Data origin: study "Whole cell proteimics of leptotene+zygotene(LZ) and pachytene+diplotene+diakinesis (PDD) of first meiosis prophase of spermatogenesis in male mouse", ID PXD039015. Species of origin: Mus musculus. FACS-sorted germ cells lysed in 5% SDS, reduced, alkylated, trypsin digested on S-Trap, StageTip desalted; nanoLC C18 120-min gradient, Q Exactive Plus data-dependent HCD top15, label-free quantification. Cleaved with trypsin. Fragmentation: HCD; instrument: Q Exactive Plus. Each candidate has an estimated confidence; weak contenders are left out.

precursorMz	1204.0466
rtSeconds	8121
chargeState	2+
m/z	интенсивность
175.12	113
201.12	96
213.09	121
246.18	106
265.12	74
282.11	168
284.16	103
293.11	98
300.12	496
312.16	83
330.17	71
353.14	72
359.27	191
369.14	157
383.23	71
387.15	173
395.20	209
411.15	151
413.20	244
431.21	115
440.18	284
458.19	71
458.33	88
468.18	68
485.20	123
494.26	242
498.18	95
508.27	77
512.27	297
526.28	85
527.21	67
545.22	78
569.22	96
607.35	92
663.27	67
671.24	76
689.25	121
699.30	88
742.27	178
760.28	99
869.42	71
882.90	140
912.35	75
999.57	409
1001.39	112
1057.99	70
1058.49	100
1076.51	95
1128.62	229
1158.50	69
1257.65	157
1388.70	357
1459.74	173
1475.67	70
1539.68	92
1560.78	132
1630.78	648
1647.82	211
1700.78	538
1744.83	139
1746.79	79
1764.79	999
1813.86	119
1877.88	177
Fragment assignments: 246.18: y2+ +VK, 359.27: y3+ +L, 458.33: y4+ +V, 999.57: y9+, 1128.62: y10+ +E, 1257.65: y11+ +E, 1388.70: y12+ +M, 1459.74: y13+ +A, 1560.78: y14+ +T, 1647.82: y15+ +S, 689.25: b6+, 760.28: b7+ +A, 1630.78: y15-NH3+, 671.24: b6-H2O+, 742.27: b7-H2O+, 1001.39: b10-H2O+, 282.11: int. PSD-H2O, 300.12: int. PSD, 312.16: int. SLE-H2O, 330.17: int. SLE, 387.15: int. PSDS, 413.20: int. PDSL, 458.19: int. PSDSA, 545.22: int. PSDSAS
Assignment: [+42.0106]-MEPSDSASTAMEEPDSLEVLVK
Certainty: 0.90
Could also be: -
PTMs: acetylation on the N-terminus; Calculated mass: 2406.0818 Da; Mass error: -1.3 ppm; Intensity explained: 44%; Cleavages seen: 11 of 21; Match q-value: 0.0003; From protein: Large proline-rich protein BAG6 (Bag6, Q9Z1R2); Species: Mus musculus; Measured neutral mass: 2406.079 Da